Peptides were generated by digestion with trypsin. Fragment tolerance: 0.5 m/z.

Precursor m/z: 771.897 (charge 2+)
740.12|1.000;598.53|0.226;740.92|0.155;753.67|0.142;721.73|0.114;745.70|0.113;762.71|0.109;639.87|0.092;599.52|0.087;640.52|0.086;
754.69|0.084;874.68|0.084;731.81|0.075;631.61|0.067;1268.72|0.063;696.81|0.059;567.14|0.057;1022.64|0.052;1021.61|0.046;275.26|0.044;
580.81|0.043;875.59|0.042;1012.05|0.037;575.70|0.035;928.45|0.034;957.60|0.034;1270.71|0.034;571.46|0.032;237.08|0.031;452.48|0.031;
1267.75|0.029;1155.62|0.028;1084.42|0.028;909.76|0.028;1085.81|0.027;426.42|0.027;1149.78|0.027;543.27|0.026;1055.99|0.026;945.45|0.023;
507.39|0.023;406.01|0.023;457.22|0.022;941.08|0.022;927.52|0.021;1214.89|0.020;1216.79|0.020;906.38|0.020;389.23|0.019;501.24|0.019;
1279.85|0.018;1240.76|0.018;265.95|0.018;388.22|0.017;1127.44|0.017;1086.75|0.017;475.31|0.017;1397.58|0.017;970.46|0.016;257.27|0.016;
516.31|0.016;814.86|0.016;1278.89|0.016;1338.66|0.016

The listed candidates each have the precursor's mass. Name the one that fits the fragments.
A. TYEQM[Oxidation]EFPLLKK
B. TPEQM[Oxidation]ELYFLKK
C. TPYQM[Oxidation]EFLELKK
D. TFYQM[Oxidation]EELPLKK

A, TYEQM[Oxidation]EFPLLKK. The counts of b and y ions that match are 15 for A, 7 for B, 7 for C and 7 for D.

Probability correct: 0.99
Explained peaks: 237.08 [a2], 257.27 [y2-18], 275.26 [y2], 598.53 [y5], 599.52 [y5 isotope], 639.87 [y10(2+)], 721.73 [y11(2+)], 745.70 [y6], 762.71 [parent-18(2+)], 874.68 [y7], 875.59 [y7 isotope], 927.52 [b7-18], 928.45 [b7-17], 945.45 [b7], 1021.61 [y8], 1149.78 [y9], 1155.62 [b9], 1268.72 [b10]